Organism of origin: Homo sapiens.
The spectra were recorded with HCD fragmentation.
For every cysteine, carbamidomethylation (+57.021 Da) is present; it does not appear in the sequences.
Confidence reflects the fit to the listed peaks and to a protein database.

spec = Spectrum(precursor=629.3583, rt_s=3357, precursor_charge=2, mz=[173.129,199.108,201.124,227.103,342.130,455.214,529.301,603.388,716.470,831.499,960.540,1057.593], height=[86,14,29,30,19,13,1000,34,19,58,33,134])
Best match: SIPEDIPFVLK [50%]; SIPEDLPFVLK [50%]
I/L variants: identical fragment masses.
Fragment matches for the leading candidate:
ion	m/z
y9^2	529.301
y9	1057.593
a2	173.129
y7	831.499
y5	603.388
y8	960.540
PE internal	227.103
b2	201.124
PED internal	342.130
y6	716.470
PE-CO internal	199.108
IPED internal	455.214